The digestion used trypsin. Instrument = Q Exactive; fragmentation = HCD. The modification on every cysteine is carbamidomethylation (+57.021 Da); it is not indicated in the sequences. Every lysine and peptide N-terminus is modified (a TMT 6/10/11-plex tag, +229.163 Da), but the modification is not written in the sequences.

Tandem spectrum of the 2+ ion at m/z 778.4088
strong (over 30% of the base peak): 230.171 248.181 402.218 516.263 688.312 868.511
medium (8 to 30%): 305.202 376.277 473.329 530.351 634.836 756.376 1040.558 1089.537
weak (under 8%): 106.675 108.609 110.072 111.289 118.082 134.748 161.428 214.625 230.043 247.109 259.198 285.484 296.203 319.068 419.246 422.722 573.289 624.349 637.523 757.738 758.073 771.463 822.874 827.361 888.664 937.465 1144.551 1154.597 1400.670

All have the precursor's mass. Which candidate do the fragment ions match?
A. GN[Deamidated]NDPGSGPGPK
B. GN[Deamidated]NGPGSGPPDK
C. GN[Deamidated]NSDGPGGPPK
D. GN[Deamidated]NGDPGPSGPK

D, GN[Deamidated]NGDPGPSGPK. b and y ions matched in the spectrum: 8 for A, 6 for B, 6 for C and 11 for D.

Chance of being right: 0.95
Assignments: 868.511 [y7], 688.312 [b5], 230.171 [tag ion], 516.263 [b3], 402.218 [b2], 473.329 [y2], 376.277 [y1], 1040.558 [y9], 530.351 [y3], 771.463 [y6], 1154.597 [y10], 259.198 [a1], 573.289 [b4]